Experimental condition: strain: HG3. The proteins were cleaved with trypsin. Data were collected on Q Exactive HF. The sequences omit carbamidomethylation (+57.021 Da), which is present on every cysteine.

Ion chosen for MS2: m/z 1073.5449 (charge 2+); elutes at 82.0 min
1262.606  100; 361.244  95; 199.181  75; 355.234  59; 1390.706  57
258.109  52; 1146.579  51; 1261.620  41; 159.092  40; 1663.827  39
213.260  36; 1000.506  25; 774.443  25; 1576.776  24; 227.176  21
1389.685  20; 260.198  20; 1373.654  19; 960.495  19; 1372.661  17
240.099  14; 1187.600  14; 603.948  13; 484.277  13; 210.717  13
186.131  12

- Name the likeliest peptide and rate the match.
  1) LLQESWKDWADENGITIK (99%)

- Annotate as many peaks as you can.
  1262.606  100 [n/a]; 361.244  95 [y3]; 199.181  75 [a2]; 355.234  59 [b3]; 1390.706  57 [n/a]
258.109  52 [int. QE]; 1146.579  51 [y10]; 1261.620  41 [y11]; 159.092  40 [immonium W]; 1663.827  39 [n/a]
213.260  36 [n/a]; 1000.506  25 [b8]; 774.443  25 [y7]; 1576.776  24 [n/a]; 227.176  21 [b2]
1389.685  20 [y12]; 260.198  20 [y2]; 1373.654  19 [b11 isotope]; 960.495  19 [y9]; 1372.661  17 [b11]
240.099  14 [int. QE-18]; 1187.600  14 [n/a]; 603.948  13 [n/a]; 484.277  13 [b4]; 210.717  13 [n/a]
186.131  12 [n/a]

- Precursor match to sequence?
  Error +0.5 ppm vs. calculated m/z 1073.5444.

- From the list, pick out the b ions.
  b2, b3, b4, b8 and b11.

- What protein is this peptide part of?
  Extracellular solute-binding protein (PWF71_13310, A0AAJ5V9D1, Microbacterium maritypicum), residues 58 to 75 (shared; other genes: 1).

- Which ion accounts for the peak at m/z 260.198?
  Identity of m/z 260.198: y2 - the last 2 residues (IK), charge 1+.